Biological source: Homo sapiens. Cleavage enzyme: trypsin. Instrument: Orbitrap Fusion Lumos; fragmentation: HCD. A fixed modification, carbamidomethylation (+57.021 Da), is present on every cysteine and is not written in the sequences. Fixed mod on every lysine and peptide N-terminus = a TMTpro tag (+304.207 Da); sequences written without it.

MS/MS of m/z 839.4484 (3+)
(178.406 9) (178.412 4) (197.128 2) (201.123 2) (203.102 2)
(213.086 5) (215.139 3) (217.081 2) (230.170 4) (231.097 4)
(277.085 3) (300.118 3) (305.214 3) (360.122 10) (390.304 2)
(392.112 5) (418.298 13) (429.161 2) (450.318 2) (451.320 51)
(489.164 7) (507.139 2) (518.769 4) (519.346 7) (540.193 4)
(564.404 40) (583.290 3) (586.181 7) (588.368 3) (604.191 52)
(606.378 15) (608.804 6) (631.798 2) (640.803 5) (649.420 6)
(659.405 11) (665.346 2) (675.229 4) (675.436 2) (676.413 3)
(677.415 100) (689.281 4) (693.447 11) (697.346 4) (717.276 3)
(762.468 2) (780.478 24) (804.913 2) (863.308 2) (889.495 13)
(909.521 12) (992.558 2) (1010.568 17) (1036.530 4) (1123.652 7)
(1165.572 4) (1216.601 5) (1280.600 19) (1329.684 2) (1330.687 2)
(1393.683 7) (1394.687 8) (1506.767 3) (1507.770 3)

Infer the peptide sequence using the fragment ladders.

The precursor is at m/z 839.4484, its charge is 3+, and its neutral mass is 2515.323 Da.

Series: y; read from: C-terminus; start: water plus a proton (19.018):
y1 451.320: +432.302 = K(+304.21)
y2 564.404: +113.084 = L/I
y3 693.447: +129.043 = E
y4 780.478: +87.031 = S
y5 909.521: +129.043 = E
y6 1010.568: +101.047 = T
y7 1123.652: +113.084 = L/I
Delta (MH+ - last y): 1392.68 = an open gap

b ladder, read from the N-terminal end, beginning with a proton (1.007):
b1 418.298: +417.291 = L/I with the terminal +304.21
b2 519.346: +101.048 = T
b3 606.378: +87.032 = S
b4 677.415: +71.037 = A
b6 889.495: +212.080 = possibly D + P (order not shown)
b7 1036.530: +147.035 = M(+15.99)
b8 1165.572: +129.042 = E
b9 1280.600: +115.028 = D
b10 1393.683: +113.083 = L/I
b11 1506.767: +113.084 = L/I

Putting the steps together: LTSA[212.080 Da]M(+15.99)EDLLTESELK. This is not a full sequence. L is written for L/I.

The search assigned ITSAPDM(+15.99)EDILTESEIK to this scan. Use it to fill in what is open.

PD weighs 212.080, for the gap of 212.080.
Peptide mass: 2515.322 Da (calculated).

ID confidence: firm, 99%
Peak labels: 197.128 (int LT-H2O) | 203.102 (int TE-CO) | 213.086 (int PD) | 215.139 (int LT) | 217.081 (int ES) | 231.097 (int TE) | 277.085 (int M(+15.99)E) | 305.214 (whole tag) | 360.122 (int PDM(+15.99)) | 390.304 (a1) | 392.112 (int DM(+15.99)E) | 418.298 (b1) | 451.320 (y1) | 489.164 (int PDM(+15.99)E) | 507.139 (int DM(+15.99)ED) | 519.346 (b2) | 564.404 (y2) | 588.368 (b3-H2O) | 604.191 (int PDM(+15.99)ED) | 606.378 (b3) | 649.420 (a4) | 659.405 (b4-H2O) | 675.436 (y3-H2O) | 676.413 (y3-NH3) | 677.415 (b4) | 693.447 (y3) | 717.276 (int PDM(+15.99)EDI) | 762.468 (y4-H2O) | 780.478 (y4) | 889.495 (b6) | 909.521 (y5) | 992.558 (y6-H2O) | 1010.568 (y6) | 1036.530 (b7) | 1123.652 (y7) | 1165.572 (b8) | 1216.601 (b9-CH4SO) | 1280.600 (b9) | 1329.684 (b10-CH4SO) | 1330.687 (b10-CH4SO isotope) | 1393.683 (b10) | 1394.687 (b10 isotope) | 1506.767 (b11) | 1507.770 (b11 isotope)